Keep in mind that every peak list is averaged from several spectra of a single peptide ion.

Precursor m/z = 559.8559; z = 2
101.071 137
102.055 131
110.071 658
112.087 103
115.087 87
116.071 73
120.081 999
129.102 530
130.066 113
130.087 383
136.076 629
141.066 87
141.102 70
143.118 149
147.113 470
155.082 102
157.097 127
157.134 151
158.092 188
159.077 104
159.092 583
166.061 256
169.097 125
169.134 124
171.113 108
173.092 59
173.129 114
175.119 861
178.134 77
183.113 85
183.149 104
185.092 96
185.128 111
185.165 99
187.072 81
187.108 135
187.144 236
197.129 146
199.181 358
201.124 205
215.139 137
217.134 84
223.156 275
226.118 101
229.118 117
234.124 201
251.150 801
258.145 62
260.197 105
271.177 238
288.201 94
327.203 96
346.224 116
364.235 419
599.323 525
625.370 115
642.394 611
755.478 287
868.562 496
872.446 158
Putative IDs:
1. LHLIPSGILR: 99%
Theoretical neutral mass: 1117.6972 Da
From protein: Adenylosuccinate synthetase (purA, P0A7D4)
Position in protein: 53-62
Protein's organism: Escherichia coli
Residues whose order the peaks leave open: L1-H2, P5-I8
Peak annotations:
  110.071 H immonium
  112.087 R-NH3 immonium
  158.092 y1-NH3
  175.119 y1
  223.156 a2
  251.150 b2
  258.145 SGI internal
  271.177 y2-NH3
  288.201 y2
  346.224 b3-H2O
  364.235 b3
  625.370 y6-NH3
  642.394 y6
  755.478 y7
  868.562 y8

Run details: This sample is of Escherichia coli origin. Fragmentation mode: HCD.